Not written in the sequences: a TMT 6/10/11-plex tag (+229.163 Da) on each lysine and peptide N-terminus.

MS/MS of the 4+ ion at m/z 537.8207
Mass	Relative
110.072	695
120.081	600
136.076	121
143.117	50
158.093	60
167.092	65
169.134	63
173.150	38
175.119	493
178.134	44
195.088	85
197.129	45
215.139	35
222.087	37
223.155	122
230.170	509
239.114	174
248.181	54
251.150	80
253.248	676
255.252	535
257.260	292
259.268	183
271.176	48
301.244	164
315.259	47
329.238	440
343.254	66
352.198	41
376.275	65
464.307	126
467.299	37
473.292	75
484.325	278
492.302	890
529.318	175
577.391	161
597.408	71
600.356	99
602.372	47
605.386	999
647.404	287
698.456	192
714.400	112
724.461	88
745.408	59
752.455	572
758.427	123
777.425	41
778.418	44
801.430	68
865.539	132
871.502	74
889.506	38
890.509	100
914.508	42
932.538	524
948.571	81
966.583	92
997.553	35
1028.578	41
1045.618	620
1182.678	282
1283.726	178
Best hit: VYLFLTHLGIDKDR [high]
Formula: C95[13C]8H164N22[15N]2O25; Calculated mass: 2147.2509 Da; Mass error: +1.3 ppm; Backbone bonds with an ion: 10 of 13; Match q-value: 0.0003; Protein: glycine--tRNA ligase (KIW84_036266, A0A9D4Y4F8); Observed mass: 2147.254 Da; Order not shown by the fragments: G9-D11, K12-D13
Interpreted peaks: 110.072: imm(H), 120.081: imm(F), 136.076: imm(Y), 158.093: y1-NH3, 175.119: y1, 197.129: int LT-H2O, 215.139: int LT, 223.155: int HL-CO, 230.170: intact tag, 239.114: int TH, 251.150: int HL, 301.244: a1, 329.238: b1, 352.198: int LTH, 464.307: a2, 473.292: int DK, 492.302: b2, 577.391: a3, 605.386: b3, 647.404: y3, 724.461: a4, 745.408: y4-NH3, 752.455: b4, 865.539: b5, 932.538: y6, 948.571: b6-H2O, 966.583: b6, 1045.618: y7, 1182.678: y8, 1283.726: y9

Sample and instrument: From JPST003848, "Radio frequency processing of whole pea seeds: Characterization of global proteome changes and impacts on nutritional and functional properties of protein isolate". Taxon: Lathyrus oleraceus subsp. oleraceus. Experimental condition: material: seed protein isolate. The protein sample was treated with trypsin for digestion. Data were collected on Q Exactive.